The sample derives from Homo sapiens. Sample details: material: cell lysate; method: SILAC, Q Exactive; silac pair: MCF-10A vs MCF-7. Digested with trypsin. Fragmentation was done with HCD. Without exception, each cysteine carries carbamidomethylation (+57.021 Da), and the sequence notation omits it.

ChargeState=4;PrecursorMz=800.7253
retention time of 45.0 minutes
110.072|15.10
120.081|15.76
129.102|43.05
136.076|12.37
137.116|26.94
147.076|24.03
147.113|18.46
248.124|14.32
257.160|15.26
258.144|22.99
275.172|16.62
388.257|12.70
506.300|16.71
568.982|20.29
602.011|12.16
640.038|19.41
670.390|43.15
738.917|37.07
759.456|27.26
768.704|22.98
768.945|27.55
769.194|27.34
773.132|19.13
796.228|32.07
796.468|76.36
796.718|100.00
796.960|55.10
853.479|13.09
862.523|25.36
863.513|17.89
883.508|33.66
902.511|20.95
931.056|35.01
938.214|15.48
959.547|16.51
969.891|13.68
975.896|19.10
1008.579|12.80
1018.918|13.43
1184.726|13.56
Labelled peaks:
147.113: y1
275.172: y2
388.257: y3
1184.726: y11
862.523: y16++
931.056: y17++
773.132: y21+++
883.508: b8
506.300: b9++
670.390: b12++
738.917: b13++
568.982: b15+++
902.511: b16++
602.011: b16+++
1008.579: b18++
938.214: b26+++
975.896: b27+++
129.102: y1-H2O
257.160: y2-H2O
258.144: y2-NH3
796.228: precursor-H2O++++
796.468: precursor-NH3++++
110.072: H immonium
796.718: precursor-NH3++++ 13C
Shortlist:
1. ALRDAKLDKSQIHDIVLVGGSTRIPKIQK [0.90]
Modified residues: none | Formula: C141H247N43O41 | Calculated mass: 3198.8565 Da | Share of listed intensity explained: 66% | Backbone bonds with an ion: 10 of 28 | From protein: Heat shock cognate 71 kDa protein (HSPA8, P11142) | Residues: 320-348 | Organism: Homo sapiens | Neutral mass: 3198.872 Da | Order not shown by the fragments: A1-D8, S10-I12, D14-I15, L17-V18, G19-K26